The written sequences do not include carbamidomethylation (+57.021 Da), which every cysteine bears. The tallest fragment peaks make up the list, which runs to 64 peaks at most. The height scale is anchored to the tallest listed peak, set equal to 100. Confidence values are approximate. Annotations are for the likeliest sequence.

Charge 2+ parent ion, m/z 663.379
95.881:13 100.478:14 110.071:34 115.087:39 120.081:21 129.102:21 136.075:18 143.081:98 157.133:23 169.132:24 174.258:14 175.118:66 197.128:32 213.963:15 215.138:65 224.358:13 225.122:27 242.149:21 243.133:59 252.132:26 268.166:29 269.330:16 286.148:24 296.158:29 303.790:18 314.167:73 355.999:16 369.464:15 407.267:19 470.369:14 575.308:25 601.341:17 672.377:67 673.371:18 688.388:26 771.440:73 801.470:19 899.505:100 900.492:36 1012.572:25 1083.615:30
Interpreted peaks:
899.505,y8
314.167,b3
771.440,y7
672.377,y6
175.118,y1
215.138,a2
243.133,b2
1083.615,y10
296.158,b3-H2O
225.122,b2-H2O
1012.572,y9
286.148,y2-NH3
242.149,internal IQ
601.341,y5
Putative IDs:
- ELAIQVAQAVQR - confident, 99%
Modifications: none; Molecular formula: C57H100N18O18; Monoisotopic mass: 1324.7463 Da; Matched intensity: 51%; Taxon: Nitrospira moscoviensis

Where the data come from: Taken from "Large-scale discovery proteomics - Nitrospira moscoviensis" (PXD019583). In terms of species, the sample is from Nitrospira moscoviensis. The protease here was trypsin. The instrument in this experiment was Q Exactive.